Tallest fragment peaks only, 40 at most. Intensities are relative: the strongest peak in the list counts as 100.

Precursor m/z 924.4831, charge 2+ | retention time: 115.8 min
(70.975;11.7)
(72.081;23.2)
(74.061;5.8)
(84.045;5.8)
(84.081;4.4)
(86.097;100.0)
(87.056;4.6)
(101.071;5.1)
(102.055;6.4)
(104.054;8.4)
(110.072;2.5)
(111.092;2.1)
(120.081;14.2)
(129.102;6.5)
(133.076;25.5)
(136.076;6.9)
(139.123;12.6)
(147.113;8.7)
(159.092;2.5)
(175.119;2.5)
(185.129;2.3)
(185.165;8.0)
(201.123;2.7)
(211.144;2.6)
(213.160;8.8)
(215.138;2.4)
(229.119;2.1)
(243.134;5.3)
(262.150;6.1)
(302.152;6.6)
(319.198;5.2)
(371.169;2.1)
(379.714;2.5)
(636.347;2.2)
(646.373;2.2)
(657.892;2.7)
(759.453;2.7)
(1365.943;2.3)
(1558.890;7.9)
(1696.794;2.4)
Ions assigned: 72.081: Imm-V | 74.061: Imm-T | 84.045: Imm-E-H2O | 84.081: Imm-K-NH3 | 86.097: Imm-L/I | 101.071: Imm-Q | 102.055: Imm-E | 120.081: Imm-F | 129.102: y1-H2O | 147.113: y1 | 185.129: int(IA) | 185.165: a2 | 201.123: int(DI-CO) | 213.160: b2 | 215.138: int(LE-CO) | 229.119: int(DI) | 243.134: int(LE) | 319.198: y3 | 646.373: y6
Peptide: VLEDQFDEIIVDIATK
Match probability: 90%
Modified residues: none | Molecular formula: C83H134N18O29 | Calculated mass: 1846.9564 Da | Backbone bonds with an ion: 4 of 15 | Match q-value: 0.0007 | Organism: Homo sapiens | Neutral mass: 1846.952 Da

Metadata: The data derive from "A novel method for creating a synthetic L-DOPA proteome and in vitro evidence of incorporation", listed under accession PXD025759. Sample origin: Homo sapiens. Sample details: strain: SH-SY5Y; material: cell lysate tryptic digest (pooled, untreated cells); treatment: none (unconverted control digest); dose: none. Peptides were generated by digestion with trypsin. Analysis was carried out on Q Exactive.